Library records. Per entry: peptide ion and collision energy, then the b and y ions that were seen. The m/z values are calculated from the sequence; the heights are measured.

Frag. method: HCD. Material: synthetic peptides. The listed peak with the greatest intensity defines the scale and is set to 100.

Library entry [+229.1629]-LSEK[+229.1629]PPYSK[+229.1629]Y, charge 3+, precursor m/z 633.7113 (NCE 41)
182.0812 [2] (y1)
343.2543 [26] (b1)
430.2863 [17] (b2)
443.7472 [3] (y5(2+))
458.7970 [32] (b4(2+))
492.2736 [9] (y6(2+))
507.3234 [12] (b5(2+))
539.3391 [16] (y2)
555.8498 [2] (b6(2+))
559.3289 [38] (b3)
626.3711 [30] (y3)
637.3815 [10] (b7(2+))
670.9026 [12] (y7(2+))
680.8975 [4] (b8(2+))
735.4238 [2] (y8(2+))
778.9399 [14] (y9(2+))
789.4344 [17] (y4)
859.5264 [2] (b9(2+))
886.4872 [45] (y5)
916.5868 [12] (b4)
983.5400 [100] (y6)

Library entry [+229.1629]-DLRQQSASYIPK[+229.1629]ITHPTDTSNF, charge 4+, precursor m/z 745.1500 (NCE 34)
166.0863 [21] (y1)
280.1292 [10] (y2)
307.6948 [15] (b3(2+))
345.1971 [70] (b1)
371.7241 [7] (b4(2+))
435.7534 [4] (b5(2+))
458.2812 [9] (b2)
479.2694 [8] (b6(2+))
497.2664 [8] (y11(3+))
514.7880 [17] (b7(2+))
558.3040 [63] (b8(2+))
614.3823 [6] (b3)
616.0244 [100] (b12(3+))
639.8356 [98] (b9(2+))
653.7191 [63] (b13(3+))
687.4017 [97] (b14(3+))
696.3777 [63] (b10(2+))
733.0880 [46] (b15(3+))
744.9041 [15] (b11(2+))
745.3961 [35] (y11(2+))
781.3363 [5] (y7)
837.4637 [12] (b18(3+))
923.5330 [14] (b12(2+))
980.0750 [6] (b13(2+))
1030.5989 [9] (b14(2+))
1115.6007 [4] (b8)
1278.6639 [10] (b9)
1391.7480 [12] (b10)

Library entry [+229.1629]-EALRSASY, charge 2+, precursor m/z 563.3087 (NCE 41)
182.0812 [63] (y1)
269.1132 [38] (y2)
350.2212 [33] (b4(2+))
359.2128 [52] (b1)
393.7372 [11] (b5(2+))
429.2558 [18] (b6(2+))
430.2499 [100] (b2)
472.7718 [26] (b7(2+))
543.3340 [92] (b3)
583.2834 [7] (y5)
696.3675 [6] (y6)
767.4046 [51] (y7)

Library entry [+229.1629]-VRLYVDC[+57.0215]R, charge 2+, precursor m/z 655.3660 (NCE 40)
175.1190 [47] (y1)
329.2386 [7] (b1)
335.1496 [100] (y2)
381.2472 [2] (b4(2+))
485.3397 [6] (b2)
488.2949 [7] (b6(2+))
761.4871 [3] (b4)
825.3923 [3] (y6)
860.5555 [4] (b5)
975.5825 [29] (b6)

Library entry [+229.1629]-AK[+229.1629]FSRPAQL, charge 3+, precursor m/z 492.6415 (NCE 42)
132.1019 [35] (y1)
260.1605 [15] (y2)
301.2073 [35] (b1)
329.7362 [69] (b2(2+))
403.2704 [100] (b3(2+))
428.2504 [27] (y4)
446.7865 [81] (b4(2+))
524.8370 [8] (b5(2+))
584.3515 [8] (y5)
588.3585 [23] (y8(2+))
608.8820 [23] (b7(2+))
671.3835 [15] (y6)
818.4519 [19] (y7)
892.5657 [8] (b4)

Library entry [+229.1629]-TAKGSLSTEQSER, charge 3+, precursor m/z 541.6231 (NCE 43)
175.1190 [100] (y1)
265.6786 [4] (b3(2+))
304.1616 [10] (y2)
375.1748 [1] (y6(2+))
391.1936 [19] (y3)
519.2521 [43] (y4)
530.3500 [19] (b3)
547.2596 [1] (y10(2+))
587.3714 [15] (b4)
648.2947 [28] (y5)
674.4034 [18] (b5)
749.3424 [34] (y6)
787.4875 [2] (b6)
836.3745 [71] (y7)
949.4585 [15] (y8)
1036.4906 [4] (y9)
1093.5120 [6] (y10)
1292.6440 [2] (y12)

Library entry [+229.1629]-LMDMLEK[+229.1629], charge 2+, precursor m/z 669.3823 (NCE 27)
343.2543 [47] (b1)
376.2757 [46] (y1)
474.2948 [22] (b2)
505.3183 [25] (y2)
589.3217 [100] (b3)
618.4024 [20] (y3)
720.3622 [23] (b4)
749.4429 [78] (y4)
833.4462 [20] (b5)
864.4698 [26] (y5)
962.4888 [27] (b6)
995.5103 [47] (y6)